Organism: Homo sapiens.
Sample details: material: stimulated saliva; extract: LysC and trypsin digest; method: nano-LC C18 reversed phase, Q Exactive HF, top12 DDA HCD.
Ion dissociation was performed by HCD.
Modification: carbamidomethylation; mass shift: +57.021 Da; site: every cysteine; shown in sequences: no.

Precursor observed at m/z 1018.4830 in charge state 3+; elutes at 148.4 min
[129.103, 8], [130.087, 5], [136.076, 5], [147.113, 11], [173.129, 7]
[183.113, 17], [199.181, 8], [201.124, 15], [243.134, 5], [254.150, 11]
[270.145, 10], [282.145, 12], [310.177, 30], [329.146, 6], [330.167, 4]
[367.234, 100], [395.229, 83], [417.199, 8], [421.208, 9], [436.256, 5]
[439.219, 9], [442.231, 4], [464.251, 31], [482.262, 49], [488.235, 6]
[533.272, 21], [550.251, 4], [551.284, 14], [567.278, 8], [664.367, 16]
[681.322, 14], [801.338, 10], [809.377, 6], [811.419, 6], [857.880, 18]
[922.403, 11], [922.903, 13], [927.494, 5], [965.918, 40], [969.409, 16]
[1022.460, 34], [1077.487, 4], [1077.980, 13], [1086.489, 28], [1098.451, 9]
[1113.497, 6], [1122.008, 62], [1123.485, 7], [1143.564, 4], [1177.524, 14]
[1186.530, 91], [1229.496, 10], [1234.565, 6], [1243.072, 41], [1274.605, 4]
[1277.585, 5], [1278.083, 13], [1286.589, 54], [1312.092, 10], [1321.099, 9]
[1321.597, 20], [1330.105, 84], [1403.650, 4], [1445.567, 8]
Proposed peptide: [Gln->pyro-Glu]-QGLISSIEAQLSELRSEMECQNQEYK
Probability: 99%
Modifications: cyclisation to pyroglutamate on the N-terminus; Elemental formula: C127H205N35O48S2; Mass error: +5.0 ppm; Intensity explained: 93%; Bond coverage: 22 of 25; Protein: Keratin, type I cytoskeletal 13 (KRT13, P13646); Protein positions: 364-389; Neutral mass: 3052.427 Da; Stretches of unproven order: Q1-L3, S16-E17
Peak identities:
367.23 a4
1186.53 y19++
1330.11 y22++
395.23 b4
1122.01 y18++
1286.59 y21++
482.26 b5
1243.07 y20++
965.92 y15++
1022.46 y16++
464.25 b5-H2O
310.18 y2
1086.49 y17++
1321.60 y22-NH3++
857.88 y13++
183.11 internal-IS-H2O
969.41 y7
664.37 b7-H2O
201.12 internal-IS
1177.52 y19-H2O++
551.28 b6-H2O
681.32 y5
922.90 y14++ iso1
1077.98 y17-NH3++
1278.08 y21-NH3++
282.15 b3
254.15 a3
922.40 y14++
147.11 y1
801.34 y12++
1229.50 y9
421.21 y3-H2O
1321.10 y22-H2O++
439.22 y3
1098.45 y8
129.10 y1-H2O
1445.57 y11
417.20 internal-SSIE
567.28 y4
173.13 internal-IS-CO
809.38 y6
1113.50 y18-NH3++
811.42 b8
329.15 internal-EAQ
1234.57 y20-NH3++
243.13 internal-IE
130.09 y1-NH3
1277.59 y21-H2O++
136.08 imm(Y)
550.25 y4-NH3
1077.49 y17-H2O++
442.23 internal-IEAQ
330.17 internal-SIE